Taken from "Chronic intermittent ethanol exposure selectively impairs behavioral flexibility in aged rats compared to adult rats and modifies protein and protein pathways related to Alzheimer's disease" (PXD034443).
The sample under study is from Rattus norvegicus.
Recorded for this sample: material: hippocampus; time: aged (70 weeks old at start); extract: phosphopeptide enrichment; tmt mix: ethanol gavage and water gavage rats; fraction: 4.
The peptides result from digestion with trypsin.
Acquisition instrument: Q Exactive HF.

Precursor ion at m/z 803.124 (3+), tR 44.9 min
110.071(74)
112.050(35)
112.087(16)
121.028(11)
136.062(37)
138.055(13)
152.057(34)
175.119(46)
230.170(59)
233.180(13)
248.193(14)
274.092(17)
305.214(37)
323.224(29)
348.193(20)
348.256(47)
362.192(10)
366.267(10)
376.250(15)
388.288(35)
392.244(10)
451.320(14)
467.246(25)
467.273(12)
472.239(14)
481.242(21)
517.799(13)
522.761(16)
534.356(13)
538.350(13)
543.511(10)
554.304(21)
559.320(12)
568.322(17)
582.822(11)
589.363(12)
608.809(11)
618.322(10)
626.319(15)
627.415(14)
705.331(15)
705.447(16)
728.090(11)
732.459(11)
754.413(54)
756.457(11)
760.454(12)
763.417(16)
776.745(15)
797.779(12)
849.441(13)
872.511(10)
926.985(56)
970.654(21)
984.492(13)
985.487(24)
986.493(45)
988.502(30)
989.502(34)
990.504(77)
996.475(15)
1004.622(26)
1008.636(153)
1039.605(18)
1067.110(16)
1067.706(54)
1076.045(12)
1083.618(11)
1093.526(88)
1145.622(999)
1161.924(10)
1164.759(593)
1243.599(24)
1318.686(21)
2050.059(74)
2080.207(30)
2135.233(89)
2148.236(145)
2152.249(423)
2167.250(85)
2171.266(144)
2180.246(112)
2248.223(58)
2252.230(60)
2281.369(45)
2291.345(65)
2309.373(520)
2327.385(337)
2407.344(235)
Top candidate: (+304.21)-AVNSTRET(+79.97)PPK(+304.21)SK(+304.21)
Conf.: leaning, 70%
Also possible: (+304.21)-AVNS(+79.97)TRETPPK(+304.21)SK(+304.21) [doubtful, 20%]; (+304.21)-AVNST(+79.97)RETPPK(+304.21)SK(+304.21) [doubtful, 10%]
Protein: Heterochromatin protein 1-binding protein 3 (Hp1bp3, Q6P747); Protein positions: 44-56
Fragment annotation (top candidate): b8-H3PO4 1145.622 | y5 1164.759 | parent 2407.344 | b11-NH3^2 926.985 | y4 1067.706 | a1 348.256 | whole tag 305.214 | b8 1243.599 | y3 970.654 | Imm-R-NH3 112.087 | b1 376.250 | y1 451.320 | int. PPK(+304.21) 627.415 | y4^2 534.356 | y2 538.350 | b6^2 467.273 | b3 589.363